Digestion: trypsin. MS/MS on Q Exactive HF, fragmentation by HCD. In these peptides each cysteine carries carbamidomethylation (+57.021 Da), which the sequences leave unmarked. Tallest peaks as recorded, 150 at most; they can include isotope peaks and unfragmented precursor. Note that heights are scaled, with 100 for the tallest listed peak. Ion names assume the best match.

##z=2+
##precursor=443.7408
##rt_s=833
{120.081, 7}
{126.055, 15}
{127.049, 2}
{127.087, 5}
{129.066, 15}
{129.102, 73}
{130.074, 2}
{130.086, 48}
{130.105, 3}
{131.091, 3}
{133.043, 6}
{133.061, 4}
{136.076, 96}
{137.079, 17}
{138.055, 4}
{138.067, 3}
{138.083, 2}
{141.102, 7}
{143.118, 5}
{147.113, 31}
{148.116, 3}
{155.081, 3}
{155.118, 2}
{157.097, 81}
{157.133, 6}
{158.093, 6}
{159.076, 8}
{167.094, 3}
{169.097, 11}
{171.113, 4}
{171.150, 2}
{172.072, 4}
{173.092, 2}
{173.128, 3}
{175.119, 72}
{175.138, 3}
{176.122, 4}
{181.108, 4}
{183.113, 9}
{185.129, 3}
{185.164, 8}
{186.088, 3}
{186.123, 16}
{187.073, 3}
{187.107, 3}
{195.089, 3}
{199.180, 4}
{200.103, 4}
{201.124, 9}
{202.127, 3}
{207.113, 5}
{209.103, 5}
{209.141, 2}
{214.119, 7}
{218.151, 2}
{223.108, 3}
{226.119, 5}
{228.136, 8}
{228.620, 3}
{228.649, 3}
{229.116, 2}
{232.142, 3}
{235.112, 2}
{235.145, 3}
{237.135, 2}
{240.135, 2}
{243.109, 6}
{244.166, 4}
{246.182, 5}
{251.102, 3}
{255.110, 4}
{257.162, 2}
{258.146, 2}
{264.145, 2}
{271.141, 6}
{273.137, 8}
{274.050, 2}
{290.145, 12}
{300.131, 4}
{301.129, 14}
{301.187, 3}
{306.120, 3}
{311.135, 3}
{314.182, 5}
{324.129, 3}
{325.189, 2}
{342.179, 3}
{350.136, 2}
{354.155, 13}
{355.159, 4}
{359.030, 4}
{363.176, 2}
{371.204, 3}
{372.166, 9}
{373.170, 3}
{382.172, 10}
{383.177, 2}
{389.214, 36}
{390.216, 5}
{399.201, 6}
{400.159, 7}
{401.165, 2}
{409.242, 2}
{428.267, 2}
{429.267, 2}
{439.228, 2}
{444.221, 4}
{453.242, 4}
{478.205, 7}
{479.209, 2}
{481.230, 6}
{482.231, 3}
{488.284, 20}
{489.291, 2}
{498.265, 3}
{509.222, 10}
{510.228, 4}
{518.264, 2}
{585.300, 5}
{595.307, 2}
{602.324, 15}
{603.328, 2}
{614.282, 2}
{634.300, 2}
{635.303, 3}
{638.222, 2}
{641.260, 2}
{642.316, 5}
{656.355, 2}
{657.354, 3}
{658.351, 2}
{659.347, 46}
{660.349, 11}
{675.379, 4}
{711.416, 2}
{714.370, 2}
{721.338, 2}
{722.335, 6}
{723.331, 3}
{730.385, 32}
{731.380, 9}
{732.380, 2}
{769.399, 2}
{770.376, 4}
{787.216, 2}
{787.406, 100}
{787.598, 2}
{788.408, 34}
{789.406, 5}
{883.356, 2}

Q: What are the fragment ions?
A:
129.07	int. GA
129.10	a2
130.11	a2 iso1
157.10	b2
158.09	y1-NH3
172.07	int. GN
175.12	y1
176.12	y1 iso1
186.09	int. GAG
186.12	int. NV-CO
214.12	int. NV
228.14	b3
243.11	int. AGN
271.14	int. GNV
290.15	y2
300.13	int. GAGN
342.18	int. AGNV
371.20	y3-H2O
382.17	b5-NH3
383.18	b5-NH3 iso1
389.21	y3
390.22	y3 iso1
399.20	b5
488.28	y4
489.29	y4 iso1
498.27	b6
585.30	y5-NH3
602.32	y5
603.33	y5 iso1
642.32	y6-NH3
659.35	y6
660.35	y6 iso1
730.39	y7
769.40	y8-H2O
770.38	y8-NH3
787.41	y8
788.41	y8 iso1
789.41	y8 iso2

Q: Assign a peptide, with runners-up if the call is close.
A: VGAGNVVDR (firm, 99%)

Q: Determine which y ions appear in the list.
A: y1, y2, y3, y4, y5, y6, y7 and y8.

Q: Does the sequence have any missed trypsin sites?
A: It has none.

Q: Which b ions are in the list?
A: b2, b3, b5 and b6.

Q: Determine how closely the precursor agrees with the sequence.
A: We calculate m/z 443.7407, so the error is +0.2 ppm.